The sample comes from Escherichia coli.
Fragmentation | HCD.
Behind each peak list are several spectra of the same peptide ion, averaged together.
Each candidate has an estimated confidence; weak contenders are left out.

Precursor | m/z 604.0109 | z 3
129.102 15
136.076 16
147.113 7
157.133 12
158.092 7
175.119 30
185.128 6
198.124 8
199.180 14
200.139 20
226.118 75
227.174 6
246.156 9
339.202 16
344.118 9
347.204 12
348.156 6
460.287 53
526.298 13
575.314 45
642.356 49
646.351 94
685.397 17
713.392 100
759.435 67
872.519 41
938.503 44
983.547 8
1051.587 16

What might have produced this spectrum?
VRGTVEAPQLLADITAR (0.99)

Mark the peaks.
mz,ion
175.119,y1
246.156,y2
347.204,y3
460.287,y4
575.314,y5
646.351,y6
759.435,y7
872.519,y8
642.356,b6
713.392,b7
938.503,b9
1051.587,b10
526.298,b10++
158.092,y1-NH3
983.547,y9-NH3
685.397,a7
157.133,int. LA-CO
185.128,int. LA
198.124,int. PQ-CO
199.180,int. LL-CO
226.118,int. PQ
227.174,int. LL
339.202,int. PQL

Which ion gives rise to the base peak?
The annotation at m/z 713.392 is b7, which stands for the first 7 residues (VRGTVEA), charge 1+.

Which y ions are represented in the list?
y1, y2, y3, y4, y5, y6, y7 and y8.